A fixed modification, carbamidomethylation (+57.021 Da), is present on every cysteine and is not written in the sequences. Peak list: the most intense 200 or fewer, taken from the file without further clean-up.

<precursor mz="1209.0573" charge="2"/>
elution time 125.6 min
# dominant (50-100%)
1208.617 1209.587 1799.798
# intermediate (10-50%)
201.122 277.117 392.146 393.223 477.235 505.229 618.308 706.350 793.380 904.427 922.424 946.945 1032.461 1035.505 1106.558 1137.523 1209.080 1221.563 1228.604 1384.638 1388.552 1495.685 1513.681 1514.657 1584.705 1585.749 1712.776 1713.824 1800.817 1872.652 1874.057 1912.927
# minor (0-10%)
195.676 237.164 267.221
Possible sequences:
- FEDILSQAEYDALESPSEAFR (99%)
PTMs: none
Monoisotopic mass: 2416.1071 Da
Share of listed intensity explained: 60%
Bonds covered: 15 of 20
Measured neutral mass: 2416.100 Da
Order not shown by the fragments: F1-E2, P16-E18, A19-R21
Explained peaks:
int(LS) 201.122
b2 277.117
b3 392.146
y3 393.223
a4 477.235
b4 505.229
b5 618.308
y6 706.350
y7 793.380
b8 904.427
y8 922.424
y9 1035.505
y10 1106.558
y11 1221.563
y12 1384.638
b13 1495.685
y13 1513.681
y14 1584.705
y15 1712.776
y16 1799.798
y16 isotope 1800.817

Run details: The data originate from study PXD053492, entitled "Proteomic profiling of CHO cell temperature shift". Biological source: Cricetulus griseus. Sample conditions: strain: CHO-K1 (monoclonal antibody producing); material: cells; medium: SFM-II; treatment: 37 °C (no shift). The peptides come from proteins digested with trypsin. Instrument used: Orbitrap Eclipse. Fragmentation used: HCD.